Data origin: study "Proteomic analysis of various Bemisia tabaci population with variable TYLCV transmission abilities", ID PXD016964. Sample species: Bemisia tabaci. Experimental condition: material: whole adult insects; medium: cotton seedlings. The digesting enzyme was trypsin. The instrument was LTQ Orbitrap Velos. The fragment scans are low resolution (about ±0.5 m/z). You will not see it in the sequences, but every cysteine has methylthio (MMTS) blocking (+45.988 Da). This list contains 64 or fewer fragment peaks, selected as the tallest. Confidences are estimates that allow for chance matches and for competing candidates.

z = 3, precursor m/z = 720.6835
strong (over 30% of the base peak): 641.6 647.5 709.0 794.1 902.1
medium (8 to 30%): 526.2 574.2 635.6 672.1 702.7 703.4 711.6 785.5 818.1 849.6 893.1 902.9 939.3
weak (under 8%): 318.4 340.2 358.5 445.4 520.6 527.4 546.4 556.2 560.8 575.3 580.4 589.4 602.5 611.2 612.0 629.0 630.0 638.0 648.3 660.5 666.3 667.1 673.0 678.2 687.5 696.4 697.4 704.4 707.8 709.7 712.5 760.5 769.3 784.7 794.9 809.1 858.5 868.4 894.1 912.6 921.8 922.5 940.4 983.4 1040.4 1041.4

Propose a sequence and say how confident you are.
YGHSEPLQAHTAVQDAHGNK (prob. 90%)

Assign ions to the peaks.
526.2 = y5; 769.3 = y7 +QD; 868.4 = y8 +V; 939.3 = y9 +A; 1040.4 = y10 +T; 589.4 = y11²⁺ +H; 794.1 = y15²⁺; 858.5 = y16²⁺ +E; 902.1 = y17²⁺ +S; 647.5 = y18³⁺ +H; 574.2 = b5; 983.4 = b9; 560.8 = b10²⁺ +H; 611.2 = b11²⁺ +T; 818.1 = b15²⁺; 921.8 = b17²⁺ +AH; 672.1 = b19³⁺ +GN; 849.6 = y16-H2O²⁺; 893.1 = y17-H2O²⁺; 575.3 = b5 iso1; 940.4 = y9 iso1; 1041.4 = y10 iso1

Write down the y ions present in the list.
y5, y7, y8, y9, y10, y11, y15, y16, y17 and y18.

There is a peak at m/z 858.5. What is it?
m/z 858.5 is due to y16²⁺, that is, the last 16 residues (EPLQAHTAVQDAHGNK), charge 2+.

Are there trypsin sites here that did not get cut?
No site was missed.

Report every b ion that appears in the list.
b5, b9, b10, b11, b15, b17 and b19.